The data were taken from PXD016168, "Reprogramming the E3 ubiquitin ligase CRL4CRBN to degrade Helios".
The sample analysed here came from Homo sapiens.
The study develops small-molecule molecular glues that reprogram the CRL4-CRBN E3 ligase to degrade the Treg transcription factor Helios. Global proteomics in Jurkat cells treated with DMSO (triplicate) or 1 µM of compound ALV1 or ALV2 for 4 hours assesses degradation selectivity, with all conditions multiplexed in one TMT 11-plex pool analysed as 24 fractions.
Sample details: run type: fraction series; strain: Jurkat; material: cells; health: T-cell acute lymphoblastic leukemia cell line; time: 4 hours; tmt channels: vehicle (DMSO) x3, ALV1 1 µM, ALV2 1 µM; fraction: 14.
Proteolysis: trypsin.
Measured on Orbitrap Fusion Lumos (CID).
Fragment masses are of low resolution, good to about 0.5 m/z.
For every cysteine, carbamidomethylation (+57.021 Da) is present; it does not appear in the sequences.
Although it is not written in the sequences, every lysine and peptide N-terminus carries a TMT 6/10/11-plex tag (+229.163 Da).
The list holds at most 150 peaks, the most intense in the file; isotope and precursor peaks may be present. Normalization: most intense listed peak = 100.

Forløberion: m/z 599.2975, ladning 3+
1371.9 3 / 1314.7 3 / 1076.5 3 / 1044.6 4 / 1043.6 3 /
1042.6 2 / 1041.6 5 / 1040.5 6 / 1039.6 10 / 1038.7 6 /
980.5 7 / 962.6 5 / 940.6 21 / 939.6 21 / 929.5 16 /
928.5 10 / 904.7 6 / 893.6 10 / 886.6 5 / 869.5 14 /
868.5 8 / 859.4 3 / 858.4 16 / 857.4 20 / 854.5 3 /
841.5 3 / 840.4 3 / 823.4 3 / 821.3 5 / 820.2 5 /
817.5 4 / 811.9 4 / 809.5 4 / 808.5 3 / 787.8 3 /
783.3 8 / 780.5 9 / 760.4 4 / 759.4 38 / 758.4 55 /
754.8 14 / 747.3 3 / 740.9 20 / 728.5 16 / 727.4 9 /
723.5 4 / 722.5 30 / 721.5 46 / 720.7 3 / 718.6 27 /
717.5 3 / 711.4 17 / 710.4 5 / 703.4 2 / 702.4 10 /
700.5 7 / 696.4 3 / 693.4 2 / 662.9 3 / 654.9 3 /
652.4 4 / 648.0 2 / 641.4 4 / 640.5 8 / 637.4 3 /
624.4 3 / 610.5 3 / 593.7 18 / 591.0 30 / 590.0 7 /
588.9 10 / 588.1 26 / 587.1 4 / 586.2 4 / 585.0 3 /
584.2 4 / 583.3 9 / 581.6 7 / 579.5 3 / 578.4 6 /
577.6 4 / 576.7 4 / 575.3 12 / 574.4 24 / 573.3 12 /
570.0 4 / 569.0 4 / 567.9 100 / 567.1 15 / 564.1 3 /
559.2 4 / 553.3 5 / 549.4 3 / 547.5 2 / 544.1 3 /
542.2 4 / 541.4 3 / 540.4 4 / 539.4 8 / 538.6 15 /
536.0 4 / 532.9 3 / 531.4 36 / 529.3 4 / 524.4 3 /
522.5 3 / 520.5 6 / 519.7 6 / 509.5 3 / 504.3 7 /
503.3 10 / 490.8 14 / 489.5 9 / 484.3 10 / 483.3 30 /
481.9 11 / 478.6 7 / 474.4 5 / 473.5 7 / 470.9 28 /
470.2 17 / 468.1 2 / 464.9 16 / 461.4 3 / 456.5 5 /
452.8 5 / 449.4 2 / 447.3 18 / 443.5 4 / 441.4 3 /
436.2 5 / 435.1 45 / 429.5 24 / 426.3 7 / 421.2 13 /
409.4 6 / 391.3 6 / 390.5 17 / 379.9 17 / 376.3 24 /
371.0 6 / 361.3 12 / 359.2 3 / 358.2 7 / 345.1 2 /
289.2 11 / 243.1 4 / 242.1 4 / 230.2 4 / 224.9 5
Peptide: SSVAFFAVCDGHGGR
How sure: 0.99
PTMs: only the fixed ones; Calculated monoisotopic mass: 1794.8674 Da; Precursor mass error: +1.8 ppm; Bond coverage: 9 of 14; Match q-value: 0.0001; Residues the ladder does not order: S1-V3, C9-D10, G13-R15
Annotated peaks: 289.2 y3, 426.3 y4, 483.3 y5, 758.4 y7, 379.9 y7++, 857.4 y8, 429.5 y8++, 928.5 y9, 464.9 y9++, 538.6 y10++, 503.3 b3, 574.4 b4, 721.5 b5, 868.5 b6, 435.1 b6++, 939.6 b7, 1038.7 b8, 754.8 b12++, 591.0 b9-H2O++, 376.3 a2, 593.7 parent-H2O+++, 484.3 y5 isotope, 575.3 b4 isotope